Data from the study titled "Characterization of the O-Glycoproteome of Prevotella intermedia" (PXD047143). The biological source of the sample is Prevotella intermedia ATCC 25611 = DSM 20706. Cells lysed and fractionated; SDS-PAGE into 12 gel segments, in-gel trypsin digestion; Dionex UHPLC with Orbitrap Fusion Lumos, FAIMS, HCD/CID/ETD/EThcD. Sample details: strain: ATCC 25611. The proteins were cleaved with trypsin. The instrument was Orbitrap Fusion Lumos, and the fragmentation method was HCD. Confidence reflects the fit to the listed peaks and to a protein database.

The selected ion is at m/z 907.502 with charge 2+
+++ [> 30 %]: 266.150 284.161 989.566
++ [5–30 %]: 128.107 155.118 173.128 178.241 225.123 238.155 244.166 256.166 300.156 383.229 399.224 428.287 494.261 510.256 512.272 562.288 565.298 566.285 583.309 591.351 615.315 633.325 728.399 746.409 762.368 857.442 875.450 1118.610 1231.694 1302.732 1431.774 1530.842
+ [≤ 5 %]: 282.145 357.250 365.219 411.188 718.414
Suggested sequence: (+42.01)-LQVEAIEPTTVYALPK
Confidence in the match: low
Neutral mass: 1812.989 Da
Assignments:
| m/z | ion |
|---|---|
| 284.161 | b(2) |
| 989.566 | y(9) |
| 266.150 | b(2)-H2O |
| 128.107 | a(1) |
| 383.229 | b(3) |
| 512.272 | b(4) |
| 244.166 | y(2) |
| 583.309 | b(5) |
| 1118.610 | y(10) |
| 1231.694 | y(11) |
| 300.156 | int(VEA) |
| 256.166 | a(2) |
| 1431.774 | y(13) |
| 633.325 | int(PTTVYA) |
| 591.351 | y(5) |
| 1302.732 | y(12) |
| 1530.842 | y(14) |
| 399.224 | int(PTTV) |
| 494.261 | b(4)-H2O |
| 428.287 | y(4) |
| 565.298 | b(5)-H2O |
| 562.288 | int(PTTVY) |
| 566.285 | b(5)-NH3 |
| 282.145 | int(VEA-H2O) |
| 365.219 | b(3)-H2O |
| 357.250 | y(3) |